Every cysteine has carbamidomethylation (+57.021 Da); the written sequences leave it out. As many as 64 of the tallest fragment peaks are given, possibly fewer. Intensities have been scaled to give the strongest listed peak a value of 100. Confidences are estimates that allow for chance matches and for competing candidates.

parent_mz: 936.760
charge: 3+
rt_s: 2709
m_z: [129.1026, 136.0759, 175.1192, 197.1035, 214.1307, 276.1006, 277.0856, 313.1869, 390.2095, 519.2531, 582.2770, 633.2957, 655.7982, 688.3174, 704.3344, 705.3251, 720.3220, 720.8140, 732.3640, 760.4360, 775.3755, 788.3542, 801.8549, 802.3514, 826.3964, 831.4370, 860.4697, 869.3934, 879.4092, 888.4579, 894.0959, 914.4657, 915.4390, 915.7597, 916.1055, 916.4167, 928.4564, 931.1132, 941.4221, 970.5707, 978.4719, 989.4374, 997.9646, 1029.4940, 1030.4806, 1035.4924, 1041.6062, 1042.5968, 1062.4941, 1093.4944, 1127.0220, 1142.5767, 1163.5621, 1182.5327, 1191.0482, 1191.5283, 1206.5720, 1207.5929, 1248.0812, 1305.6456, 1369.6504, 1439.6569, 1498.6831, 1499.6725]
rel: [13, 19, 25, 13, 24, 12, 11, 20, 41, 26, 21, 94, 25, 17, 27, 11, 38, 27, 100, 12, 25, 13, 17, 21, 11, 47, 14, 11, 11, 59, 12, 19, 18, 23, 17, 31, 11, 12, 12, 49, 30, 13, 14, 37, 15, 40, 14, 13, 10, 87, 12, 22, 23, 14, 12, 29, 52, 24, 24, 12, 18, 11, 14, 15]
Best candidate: GRPTYEALM(+31.99)QMEYLDM(+15.99)VVNESQR (55%) / GRPTYEALMQM(+31.99)EYLDM(+15.99)VVNESQR (30%)
Precursor neutral mass: 2807.258 Da
Ions assigned under the best match: 175.1192 [y1]; 390.2095 [y3]; 519.2531 [y4]; 633.2957 [y5]; 732.3640 [y6]; 831.4370 [y7]; 978.4719 [y8]; 1093.4944 [y9]; 1206.5720 [y10]; 1369.6504 [y11]; 1498.6831 [y12]; 879.4092 [y14++]; 214.1307 [b2]; 704.3344 [b6]; 775.3755 [b7]; 888.4579 [b8]; 655.7982 [b11++]; 720.3220 [b12++]; 801.8549 [b13++]; 989.4374 [b16++]; 914.4657 [y8-CH4SO]; 1029.4940 [y9-CH4SO]; 1142.5767 [y10-CH4SO]; 1305.6456 [y11-CH4SO]; 197.1035 [b2-NH3]; 860.4697 [a8]; 313.1869 [VVN internal]; 136.0759 [immonium Y]; 802.3514 [b13++ iso1]

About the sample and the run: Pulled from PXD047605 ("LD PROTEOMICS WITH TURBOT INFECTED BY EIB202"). The sample was taken from Scophthalmus maximus. Recorded for this sample: material: liver lipid droplets; time: 48 hours post-injection; treatment: PBS injection (control). Proteins were digested with trypsin. These are HCD spectra acquired on Q Exactive HF.